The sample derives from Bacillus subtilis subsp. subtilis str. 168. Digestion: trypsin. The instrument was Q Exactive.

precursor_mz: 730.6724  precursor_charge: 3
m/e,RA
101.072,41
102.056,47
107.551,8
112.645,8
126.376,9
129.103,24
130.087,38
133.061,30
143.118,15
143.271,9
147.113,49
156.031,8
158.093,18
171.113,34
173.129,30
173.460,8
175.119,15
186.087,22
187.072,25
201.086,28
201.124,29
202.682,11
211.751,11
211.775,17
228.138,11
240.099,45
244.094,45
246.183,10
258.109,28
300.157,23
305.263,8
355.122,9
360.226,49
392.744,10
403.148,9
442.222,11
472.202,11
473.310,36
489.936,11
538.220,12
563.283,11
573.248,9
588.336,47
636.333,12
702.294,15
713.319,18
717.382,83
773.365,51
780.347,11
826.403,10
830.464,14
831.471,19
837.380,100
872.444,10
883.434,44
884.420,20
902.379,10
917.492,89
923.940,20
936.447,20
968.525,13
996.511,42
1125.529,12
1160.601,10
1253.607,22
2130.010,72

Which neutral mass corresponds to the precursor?
2188.995 Da, the result of (m/z minus 1.00728) times 3.

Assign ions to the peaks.
y1 = 147.113, y2 = 246.183, y3 = 360.226, y4 = 473.310, y5 = 588.336, y6 = 717.382, y7 = 830.464, y8 = 917.492, b2 = 171.113, b3 = 300.157, b6 = 573.248, b7 = 702.294, b9 = 902.379, y1-H2O = 129.103, y1-NH3 = 130.087, a2 = 143.118, EDSA internal = 403.148, EDIN internal = 472.202, imm. Q = 101.072, imm. E = 102.056

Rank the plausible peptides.
LGEDSAEAEQDQSLEDINVK
Confidence in the match: 99%

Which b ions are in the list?
b2, b3, b6, b7 and b9.

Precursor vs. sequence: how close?
The m/z should be 730.6730 in theory, so the error is -0.8 ppm.